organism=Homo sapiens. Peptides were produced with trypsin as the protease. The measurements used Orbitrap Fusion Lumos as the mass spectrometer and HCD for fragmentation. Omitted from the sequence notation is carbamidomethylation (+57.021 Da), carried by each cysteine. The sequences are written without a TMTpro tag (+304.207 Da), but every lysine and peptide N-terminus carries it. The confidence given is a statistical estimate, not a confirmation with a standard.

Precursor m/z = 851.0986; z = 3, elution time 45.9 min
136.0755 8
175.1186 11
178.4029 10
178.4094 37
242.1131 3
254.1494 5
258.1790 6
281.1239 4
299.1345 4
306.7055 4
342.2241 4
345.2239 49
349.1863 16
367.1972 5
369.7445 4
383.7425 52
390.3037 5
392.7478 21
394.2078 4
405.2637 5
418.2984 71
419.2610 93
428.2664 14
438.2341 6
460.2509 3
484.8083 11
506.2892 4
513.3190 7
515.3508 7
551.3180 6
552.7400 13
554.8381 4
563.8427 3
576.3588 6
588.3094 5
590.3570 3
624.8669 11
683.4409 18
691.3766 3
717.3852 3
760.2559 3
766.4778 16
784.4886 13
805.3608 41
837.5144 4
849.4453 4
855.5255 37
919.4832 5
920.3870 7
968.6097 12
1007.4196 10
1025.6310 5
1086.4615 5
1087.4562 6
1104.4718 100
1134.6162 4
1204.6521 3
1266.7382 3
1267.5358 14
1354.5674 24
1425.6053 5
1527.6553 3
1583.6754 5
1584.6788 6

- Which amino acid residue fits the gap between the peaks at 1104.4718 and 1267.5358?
  Gap: 163.0640 | Match: tyrosine (Y) | Residue mass: 163.0633

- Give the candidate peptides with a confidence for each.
  1) LPPATALGTASYPSDGCGADGLR 0.99

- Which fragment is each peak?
  y1 = 175.1186 | y3 = 345.2239 | y4 = 460.2509 | y6 = 588.3094 | y8 = 805.3608 | y9 = 920.3870 | y10 = 1007.4196 | y11 = 1104.4718 | y11²⁺ = 552.7400 | y12 = 1267.5358 | y13 = 1354.5674 | y14 = 1425.6053 | y16 = 1583.6754 | b1 = 418.2984 | b2 = 515.3508 | b4 = 683.4409 | b5 = 784.4886 | b6 = 855.5255 | b7 = 968.6097 | b8 = 1025.6310 | y11-H2O = 1086.4615 | y11-NH3 = 1087.4562 | b5-H2O = 766.4778 | b6-H2O = 837.5144 | b11-H2O = 1266.7382 | a1 = 390.3037 | internal PPAT = 367.1972 | internal PPATA = 438.2341 | internal PPATAL = 551.3180 | immonium Y = 136.0755 | y16+i = 1584.6788

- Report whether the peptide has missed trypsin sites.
  None.

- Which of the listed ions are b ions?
  b1, b2, b4, b5, b6, b7 and b8.

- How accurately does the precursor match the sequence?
  Against the calculated m/z of 851.0976, the error is +1.2 ppm.

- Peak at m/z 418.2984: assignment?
  m/z 418.2984 is due to b1, that is, the first residue (L), charge 1+.